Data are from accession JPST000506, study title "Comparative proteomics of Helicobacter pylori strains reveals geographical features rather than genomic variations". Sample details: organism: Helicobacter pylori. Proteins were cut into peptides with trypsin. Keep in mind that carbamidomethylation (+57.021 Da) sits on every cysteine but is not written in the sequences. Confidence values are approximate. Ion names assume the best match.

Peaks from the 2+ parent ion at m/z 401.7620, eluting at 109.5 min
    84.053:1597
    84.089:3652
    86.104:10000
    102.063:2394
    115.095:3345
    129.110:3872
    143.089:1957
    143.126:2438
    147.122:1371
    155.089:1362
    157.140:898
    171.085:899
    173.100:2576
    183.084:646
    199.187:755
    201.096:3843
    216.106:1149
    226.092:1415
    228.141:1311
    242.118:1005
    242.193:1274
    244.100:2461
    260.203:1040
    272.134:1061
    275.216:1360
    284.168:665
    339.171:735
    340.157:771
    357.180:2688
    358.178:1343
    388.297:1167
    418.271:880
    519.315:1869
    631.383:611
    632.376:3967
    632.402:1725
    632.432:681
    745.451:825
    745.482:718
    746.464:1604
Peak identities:
m/z 418.271: y_4
m/z 519.315: y_5
m/z 632.402: y_6
m/z 745.482: y_7
Interpretation: GLLTSALK (90%)
Theoretical neutral mass: 801.4960 Da
Error: +16.7 ppm
Explained intensity: 7%
Bonds covered: 4 of 7
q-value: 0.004
Residues the ladder does not order: S5-K8